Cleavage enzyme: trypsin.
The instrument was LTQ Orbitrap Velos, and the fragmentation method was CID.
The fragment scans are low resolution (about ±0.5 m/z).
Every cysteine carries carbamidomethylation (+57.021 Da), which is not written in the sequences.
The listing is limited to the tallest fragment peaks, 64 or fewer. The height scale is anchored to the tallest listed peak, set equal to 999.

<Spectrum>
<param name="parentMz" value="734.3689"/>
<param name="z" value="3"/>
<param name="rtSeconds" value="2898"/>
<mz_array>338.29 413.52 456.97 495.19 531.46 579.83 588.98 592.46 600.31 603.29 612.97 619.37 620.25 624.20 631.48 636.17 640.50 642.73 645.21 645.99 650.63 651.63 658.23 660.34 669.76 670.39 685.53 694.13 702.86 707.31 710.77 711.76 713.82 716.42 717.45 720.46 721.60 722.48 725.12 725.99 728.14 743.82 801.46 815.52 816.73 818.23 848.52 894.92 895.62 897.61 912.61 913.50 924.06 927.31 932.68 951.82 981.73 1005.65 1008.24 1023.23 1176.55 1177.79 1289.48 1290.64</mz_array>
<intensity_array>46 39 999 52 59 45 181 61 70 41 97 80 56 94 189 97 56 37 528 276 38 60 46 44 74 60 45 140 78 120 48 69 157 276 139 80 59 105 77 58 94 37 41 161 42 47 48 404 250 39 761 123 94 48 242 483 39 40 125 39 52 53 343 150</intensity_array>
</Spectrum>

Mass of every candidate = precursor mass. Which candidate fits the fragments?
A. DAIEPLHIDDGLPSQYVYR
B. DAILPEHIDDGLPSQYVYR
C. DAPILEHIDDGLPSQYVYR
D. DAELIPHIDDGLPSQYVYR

Option B, DAILPEHIDDGLPSQYVYR. Matches (b and y ions) = 16 for A, 18 for B, 15 for C and 15 for D.

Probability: 0.99
Interpreted peaks:
| m/z | ion |
|---|---|
| 338.29 | y2 +YR |
| 600.31 | y4 +YV |
| 815.52 | y6 +SQ |
| 912.61 | y7 +P |
| 456.97 | y7++ |
| 713.82 | y12++ |
| 894.92 | y15++ +PEH |
| 951.82 | y16++ +L |
| 1008.24 | y17++ +I |
| 1176.55 | b11 |
| 588.98 | b11++ |
| 1289.48 | b12 +L |
| 645.21 | b12++ |
| 694.13 | b13++ +P |
| 801.46 | b15++ +SQ |
| 932.68 | b17++ +YV |
| 728.14 | y5 or b14-H2O++ |
| 913.50 | y7 isotope |
| 1290.64 | b12 isotope |